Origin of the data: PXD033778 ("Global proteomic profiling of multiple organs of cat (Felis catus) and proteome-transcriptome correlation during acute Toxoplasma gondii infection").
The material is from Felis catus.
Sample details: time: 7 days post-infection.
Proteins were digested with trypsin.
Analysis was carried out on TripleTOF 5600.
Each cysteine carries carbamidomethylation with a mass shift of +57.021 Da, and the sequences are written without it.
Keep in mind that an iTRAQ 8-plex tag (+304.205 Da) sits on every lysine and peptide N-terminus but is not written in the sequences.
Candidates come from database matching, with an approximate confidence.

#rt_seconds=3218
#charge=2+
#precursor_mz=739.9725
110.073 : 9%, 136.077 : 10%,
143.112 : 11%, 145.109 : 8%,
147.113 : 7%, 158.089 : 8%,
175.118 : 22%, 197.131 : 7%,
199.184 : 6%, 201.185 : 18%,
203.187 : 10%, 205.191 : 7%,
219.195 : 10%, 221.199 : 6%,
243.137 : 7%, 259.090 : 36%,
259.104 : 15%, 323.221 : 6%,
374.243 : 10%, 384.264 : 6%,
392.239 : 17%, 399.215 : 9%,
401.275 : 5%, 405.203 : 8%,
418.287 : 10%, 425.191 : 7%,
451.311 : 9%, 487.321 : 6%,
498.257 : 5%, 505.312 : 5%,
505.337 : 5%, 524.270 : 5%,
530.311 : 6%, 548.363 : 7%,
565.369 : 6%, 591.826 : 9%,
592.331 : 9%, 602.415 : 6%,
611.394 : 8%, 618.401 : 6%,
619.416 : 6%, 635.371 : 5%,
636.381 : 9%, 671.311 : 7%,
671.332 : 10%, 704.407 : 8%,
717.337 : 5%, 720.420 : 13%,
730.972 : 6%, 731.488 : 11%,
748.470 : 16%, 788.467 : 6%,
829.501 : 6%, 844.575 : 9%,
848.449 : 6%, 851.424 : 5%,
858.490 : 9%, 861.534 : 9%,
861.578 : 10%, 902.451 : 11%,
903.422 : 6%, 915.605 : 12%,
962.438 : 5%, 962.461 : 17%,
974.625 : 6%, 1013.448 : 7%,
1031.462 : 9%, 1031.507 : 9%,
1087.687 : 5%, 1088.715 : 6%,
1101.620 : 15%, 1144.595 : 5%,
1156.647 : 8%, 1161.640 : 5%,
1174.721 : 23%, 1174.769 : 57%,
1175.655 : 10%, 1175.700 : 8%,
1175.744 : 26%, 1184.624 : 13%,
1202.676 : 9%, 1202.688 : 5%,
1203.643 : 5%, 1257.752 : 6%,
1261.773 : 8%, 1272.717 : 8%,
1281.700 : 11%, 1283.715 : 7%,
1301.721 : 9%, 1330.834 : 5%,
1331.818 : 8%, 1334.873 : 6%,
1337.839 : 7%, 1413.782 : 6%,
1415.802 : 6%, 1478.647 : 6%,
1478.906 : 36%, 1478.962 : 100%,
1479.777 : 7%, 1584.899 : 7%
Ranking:
- SLLLLAYLIR (90%)
Mods: only the fixed ones | Cleavages seen: 8 of 9 | From protein: ENTH domain-containing protein (CLINT1, A0ABI7WVI9) | Position in protein: 82-91 | Organism: Felis catus | Stretches of unproven order: none
Annotation: imm Y 136.077 | y1-NH3 158.089 | y1 175.118 | y3-NH3 384.264 | b1 392.239 | y3 401.275 | b2-H2O 487.321 | b2 505.337 | b3 618.401 | y5 635.371 | p-H2O²⁺ 730.972 | b4 731.488 | y6 748.470 | b5 844.575 | y7 861.534 | b6 915.605 | y8 974.625